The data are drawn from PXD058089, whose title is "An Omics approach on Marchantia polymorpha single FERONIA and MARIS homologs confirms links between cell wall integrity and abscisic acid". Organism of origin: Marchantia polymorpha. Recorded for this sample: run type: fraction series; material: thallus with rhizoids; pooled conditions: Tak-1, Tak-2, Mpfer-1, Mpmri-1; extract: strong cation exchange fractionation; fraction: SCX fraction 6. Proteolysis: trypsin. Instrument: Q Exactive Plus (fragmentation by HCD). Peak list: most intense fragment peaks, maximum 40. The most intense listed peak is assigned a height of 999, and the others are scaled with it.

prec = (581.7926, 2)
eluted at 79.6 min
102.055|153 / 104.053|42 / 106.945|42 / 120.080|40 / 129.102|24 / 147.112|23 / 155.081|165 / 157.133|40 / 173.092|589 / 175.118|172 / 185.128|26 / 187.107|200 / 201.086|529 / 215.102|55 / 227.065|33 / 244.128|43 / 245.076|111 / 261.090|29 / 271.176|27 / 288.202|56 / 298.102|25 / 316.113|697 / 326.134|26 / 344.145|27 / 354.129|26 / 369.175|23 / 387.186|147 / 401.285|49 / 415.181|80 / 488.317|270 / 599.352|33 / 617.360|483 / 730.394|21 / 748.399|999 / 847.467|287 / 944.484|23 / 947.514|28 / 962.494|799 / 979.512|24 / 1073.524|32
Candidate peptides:
  AEDVMESLLR	0.99
Mods: none
Elemental formula: C48H83N13O18S
Calculated mass: 1161.5700 Da
Backbone bonds with an ion: 8 of 9
Protein match: C3H1-type domain-containing protein (AXG93_1278s1110, A0A176WS34)
Taxon: Marchantia polymorpha
Measured neutral mass: 1161.571 Da
Peak labels: 748.399 = y6; 962.494 = y8; 316.113 = b3; 173.092 = a2; 201.086 = b2; 617.360 = y5; 847.467 = y7; 488.317 = y4; 187.107 = internal DV-CO; 175.118 = y1; 102.055 = imm. E; 387.186 = a4; 245.076 = internal ED; 415.181 = b4; 288.202 = y2; 215.102 = internal DV; 401.285 = y3; 104.053 = imm. M; 227.065 = internal ED-H2O; 599.352 = y5-H2O; 1073.524 = y9-H2O; 261.090 = internal ME; 271.176 = y2-NH3; 344.145 = internal EDV; 326.134 = internal EDV-H2O; 298.102 = b3-H2O; 944.484 = y8-H2O; 730.394 = y6-H2O